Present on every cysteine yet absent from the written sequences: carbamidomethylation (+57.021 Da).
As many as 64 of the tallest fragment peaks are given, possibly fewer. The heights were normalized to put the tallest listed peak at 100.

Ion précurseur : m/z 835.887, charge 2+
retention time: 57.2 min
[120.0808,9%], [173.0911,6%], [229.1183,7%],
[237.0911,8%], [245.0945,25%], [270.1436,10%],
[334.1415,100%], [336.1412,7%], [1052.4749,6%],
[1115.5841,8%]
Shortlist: {"EVVFFADAETEVPM(+15.99)A": "low, 60%"}
Precursor neutral mass: 1669.759 Da
Fragment annotation:
m/z 334.1415: y3
m/z 245.0945: PM(+15.99) internal
m/z 270.1436: y3-CH4SO
m/z 120.0808: F immonium
m/z 237.0911: y2
m/z 229.1183: b2
m/z 173.0911: y2-CH4SO

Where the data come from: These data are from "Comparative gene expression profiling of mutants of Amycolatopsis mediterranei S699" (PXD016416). In terms of species, the sample is from Amycolatopsis mediterranei S699. Experimental condition: material: cells. The peptides result from digestion with trypsin. Which instrument? Q Exactive.